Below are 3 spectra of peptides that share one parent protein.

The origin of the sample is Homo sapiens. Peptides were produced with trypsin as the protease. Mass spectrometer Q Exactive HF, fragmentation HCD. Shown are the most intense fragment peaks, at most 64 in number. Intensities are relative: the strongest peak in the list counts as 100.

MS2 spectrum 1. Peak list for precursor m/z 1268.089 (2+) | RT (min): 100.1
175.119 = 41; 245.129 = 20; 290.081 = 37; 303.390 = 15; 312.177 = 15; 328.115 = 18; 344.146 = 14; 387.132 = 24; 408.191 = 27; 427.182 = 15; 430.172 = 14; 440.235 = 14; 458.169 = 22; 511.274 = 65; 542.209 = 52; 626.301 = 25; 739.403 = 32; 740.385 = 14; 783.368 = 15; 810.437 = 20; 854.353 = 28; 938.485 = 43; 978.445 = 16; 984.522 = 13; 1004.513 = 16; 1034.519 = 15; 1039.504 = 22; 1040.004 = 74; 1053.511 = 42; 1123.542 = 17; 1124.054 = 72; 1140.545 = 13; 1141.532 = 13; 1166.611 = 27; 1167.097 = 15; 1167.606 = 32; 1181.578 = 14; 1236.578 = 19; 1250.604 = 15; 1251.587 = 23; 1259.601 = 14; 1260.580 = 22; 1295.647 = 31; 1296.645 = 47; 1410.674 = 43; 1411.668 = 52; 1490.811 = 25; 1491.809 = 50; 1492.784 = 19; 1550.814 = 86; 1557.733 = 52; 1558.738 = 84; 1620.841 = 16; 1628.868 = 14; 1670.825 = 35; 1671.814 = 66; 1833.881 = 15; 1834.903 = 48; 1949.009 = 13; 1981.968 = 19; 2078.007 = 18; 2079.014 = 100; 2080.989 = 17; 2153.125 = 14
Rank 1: C[Propionamide]DPAPFYLFDEIDQALDAQHR - near certain, 99%
Marked peaks: 1558.738 y13 13C | 1671.814 y14 13C | 511.274 y4 | 1557.733 y13 | 1411.668 y12 13C | 1296.645 y11 13C | 938.485 y8 | 1410.674 y12 | 1053.511 y9 | 175.119 y1 | 290.081 b2 | 1670.825 y14 | 1167.606 y10 13C | 1295.647 y11 | 1166.611 y10 | 408.191 internal PFY | 626.301 y5 | 387.132 b3 | 1039.504 y17++ | 458.169 b4 | 810.437 y7 | 2078.007 y17 | 1123.542 y19++ | 978.445 b8 | 783.368 internal PFYLFD | 1833.881 y15 | 312.177 y2 | 440.235 y3

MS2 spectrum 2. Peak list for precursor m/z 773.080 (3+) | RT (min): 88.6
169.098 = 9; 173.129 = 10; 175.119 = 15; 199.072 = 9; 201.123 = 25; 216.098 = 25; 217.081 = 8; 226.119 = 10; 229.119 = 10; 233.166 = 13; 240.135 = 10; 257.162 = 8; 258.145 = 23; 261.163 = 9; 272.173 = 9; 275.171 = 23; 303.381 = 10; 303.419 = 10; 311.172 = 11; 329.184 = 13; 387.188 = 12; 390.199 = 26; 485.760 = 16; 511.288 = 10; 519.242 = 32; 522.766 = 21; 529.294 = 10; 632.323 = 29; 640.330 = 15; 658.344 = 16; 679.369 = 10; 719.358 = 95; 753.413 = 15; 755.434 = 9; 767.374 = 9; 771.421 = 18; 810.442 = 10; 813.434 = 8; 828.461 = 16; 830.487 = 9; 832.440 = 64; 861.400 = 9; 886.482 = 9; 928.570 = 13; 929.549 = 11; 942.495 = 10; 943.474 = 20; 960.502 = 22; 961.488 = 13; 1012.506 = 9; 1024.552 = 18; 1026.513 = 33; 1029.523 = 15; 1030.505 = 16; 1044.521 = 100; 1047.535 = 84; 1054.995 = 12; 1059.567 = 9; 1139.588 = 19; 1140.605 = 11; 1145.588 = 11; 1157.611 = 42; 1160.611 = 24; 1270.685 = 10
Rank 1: ESLKAELGTDLLSQLSLEDQK - near certain, 99%
Marked peaks: 1044.521 b10 | 719.358 y6 | 1047.535 y9 | 832.440 y7 | 1157.611 b11 | 1026.513 b10-H2O | 519.242 y4 | 632.323 y5 | 390.199 y3 | 201.123 internal SL | 216.098 internal SQ | 1160.611 y10 | 258.145 y2-NH3 | 275.171 y2 | 960.502 y8 | 522.766 b10++ | 943.474 y8-NH3 | 1139.588 b11-H2O | 771.421 b7 | 828.461 b8 | 1030.505 y9-NH3 | 658.344 b6 | 753.413 b7-H2O | 640.330 b6-H2O | 1029.523 y9-H2O | 329.184 internal KAE | 387.188 internal LGTD | 311.172 internal KAE-H2O | 511.288 b5-H2O | 173.129 internal SL-CO | 679.369 b13++ | 229.119 internal DL | 1270.685 b12 | 529.294 b5 | 810.442 b8-H2O | 942.495 y8-H2O | 199.072 b2-H2O | 257.162 y2-H2O | 217.081 b2

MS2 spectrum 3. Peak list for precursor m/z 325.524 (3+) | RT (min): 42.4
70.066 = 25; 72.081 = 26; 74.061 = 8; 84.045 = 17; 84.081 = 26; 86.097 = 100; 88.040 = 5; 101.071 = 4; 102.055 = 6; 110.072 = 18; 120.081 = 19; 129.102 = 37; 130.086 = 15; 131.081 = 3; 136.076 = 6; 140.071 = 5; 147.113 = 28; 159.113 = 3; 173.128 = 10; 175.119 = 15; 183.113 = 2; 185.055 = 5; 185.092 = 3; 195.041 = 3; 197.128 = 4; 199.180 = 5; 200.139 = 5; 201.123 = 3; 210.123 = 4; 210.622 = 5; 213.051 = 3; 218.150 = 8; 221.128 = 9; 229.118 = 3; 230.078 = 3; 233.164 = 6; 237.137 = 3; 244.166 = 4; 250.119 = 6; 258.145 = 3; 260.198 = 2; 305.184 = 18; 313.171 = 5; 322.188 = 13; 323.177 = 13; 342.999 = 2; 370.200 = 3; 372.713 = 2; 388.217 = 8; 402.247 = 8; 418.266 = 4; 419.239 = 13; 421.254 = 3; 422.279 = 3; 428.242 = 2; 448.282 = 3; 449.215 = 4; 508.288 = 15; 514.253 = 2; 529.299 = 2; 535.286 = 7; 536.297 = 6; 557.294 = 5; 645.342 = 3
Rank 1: AKLDELSAK - near certain, 99%
Marked peaks: 86.097 imm L/I | 129.102 y1-H2O | 147.113 y1 | 84.081 imm K-NH3 | 305.184 y3 | 84.045 imm E-H2O | 130.086 y1-NH3 | 388.217 y7++ | 218.150 y2 | 74.061 y1++ | 102.055 imm E | 88.040 imm D | 557.294 b5 | 200.139 b2 | 418.266 y4 | 201.123 y2-NH3 | 370.200 b7-H2O++ | 529.299 y5-H2O | 183.113 b2-NH3

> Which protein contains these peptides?
Structural maintenance of chromosomes protein 3 (SMC3, Q9UQE7).

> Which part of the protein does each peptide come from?
AKLDELSAK (237-245), ESLKAELGTDLLSQLSLEDQK (775-795), CDPAPFYLFDEIDQALDAQHR (1134-1154).

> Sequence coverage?
4% (51 of 1217 residues).